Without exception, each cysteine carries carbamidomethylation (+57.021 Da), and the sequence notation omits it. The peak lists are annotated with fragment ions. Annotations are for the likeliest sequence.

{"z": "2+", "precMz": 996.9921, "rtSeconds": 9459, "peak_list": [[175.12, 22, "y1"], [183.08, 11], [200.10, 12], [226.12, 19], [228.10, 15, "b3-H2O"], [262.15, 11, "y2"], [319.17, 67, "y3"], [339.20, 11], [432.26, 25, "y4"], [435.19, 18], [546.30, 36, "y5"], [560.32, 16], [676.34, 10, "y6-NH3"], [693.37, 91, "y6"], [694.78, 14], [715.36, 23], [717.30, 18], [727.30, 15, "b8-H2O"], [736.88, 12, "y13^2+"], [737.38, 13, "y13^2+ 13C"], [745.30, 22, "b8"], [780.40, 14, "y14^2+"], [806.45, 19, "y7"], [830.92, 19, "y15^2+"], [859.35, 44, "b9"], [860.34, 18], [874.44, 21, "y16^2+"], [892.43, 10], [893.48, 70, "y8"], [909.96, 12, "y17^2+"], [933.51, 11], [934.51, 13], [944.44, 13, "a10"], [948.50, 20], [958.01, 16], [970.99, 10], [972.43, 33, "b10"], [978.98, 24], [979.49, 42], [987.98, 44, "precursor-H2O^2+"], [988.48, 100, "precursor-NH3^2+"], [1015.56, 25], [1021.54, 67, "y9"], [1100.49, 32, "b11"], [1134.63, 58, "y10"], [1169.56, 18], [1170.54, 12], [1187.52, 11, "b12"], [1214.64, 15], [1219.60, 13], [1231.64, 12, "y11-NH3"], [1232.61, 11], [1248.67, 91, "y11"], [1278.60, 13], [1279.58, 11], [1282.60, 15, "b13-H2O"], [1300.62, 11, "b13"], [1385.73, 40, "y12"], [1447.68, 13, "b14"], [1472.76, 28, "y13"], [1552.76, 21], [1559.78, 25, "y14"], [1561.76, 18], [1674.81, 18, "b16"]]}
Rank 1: SSASTSSHNLQSIFNIGSR [99%]
Modified residues: none
Elemental formula: C82H133N27O31
Calculated mass: 1991.9661 Da
Intensity explained: 71%
Backbone bonds with an ion: 17 of 18
Protein match: Matrin-3 (MATR3, P43243)
Position in protein: 74-92
Species: Homo sapiens
Measured neutral mass: 1991.970 Da
Order not fixed by the main ion series: none

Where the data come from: The material is from Homo sapiens. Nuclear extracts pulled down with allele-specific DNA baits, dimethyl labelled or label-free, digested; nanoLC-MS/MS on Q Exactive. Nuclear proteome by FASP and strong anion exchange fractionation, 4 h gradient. Sample conditions: strain: LoVo. The peptide ions were fragmented by HCD.